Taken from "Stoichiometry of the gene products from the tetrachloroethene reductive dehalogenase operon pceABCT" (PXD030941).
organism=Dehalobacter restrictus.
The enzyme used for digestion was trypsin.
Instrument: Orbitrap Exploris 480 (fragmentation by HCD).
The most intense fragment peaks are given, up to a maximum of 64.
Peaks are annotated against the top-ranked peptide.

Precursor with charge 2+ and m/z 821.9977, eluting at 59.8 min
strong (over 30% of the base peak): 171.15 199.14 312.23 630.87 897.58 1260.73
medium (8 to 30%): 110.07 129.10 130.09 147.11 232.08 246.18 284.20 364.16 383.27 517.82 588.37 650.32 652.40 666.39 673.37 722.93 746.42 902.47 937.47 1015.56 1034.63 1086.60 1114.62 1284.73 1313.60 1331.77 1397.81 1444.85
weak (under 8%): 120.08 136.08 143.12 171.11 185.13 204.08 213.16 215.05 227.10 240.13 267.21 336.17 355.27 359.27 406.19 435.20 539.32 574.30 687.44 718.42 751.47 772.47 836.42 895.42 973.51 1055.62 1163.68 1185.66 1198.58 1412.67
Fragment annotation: 110.07 H immonium; 129.10 y1-H2O; 130.09 y1-NH3; 147.11 y1; 171.15 a2; 185.13 int LA; 199.14 b2; 213.16 int VL; 227.10 int PE; 246.18 y2; 284.20 int VLA; 312.23 b3; 355.27 a4; 359.27 y3; 364.16 int PEH; 383.27 b4; 435.20 int APEH; 517.82 y9^2; 539.32 int PLVTQ; 574.30 int PEHPL; 588.37 y5; 630.87 y11^2; 652.40 int PLVTQL; 666.39 y12^2; 673.37 int PEHPLV; 687.44 y6; 718.42 a7; 722.93 y13^2; 746.42 b7; 772.47 y14^2; 897.58 y8; 1034.63 y9; 1055.62 b10; 1163.68 y10; 1260.73 y11; 1284.73 b12; 1331.77 y12; 1397.81 b13; 1444.85 y13
Proposed peptide: VVLAPEHPLVTQLVK, probability 99%
Modified residues: none; Error: -0.6 ppm; Matched intensity: 81%; Backbone bonds with an ion: 12 of 14; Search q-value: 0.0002; Order not fixed by the main ion series: P8-L9, T11-Q12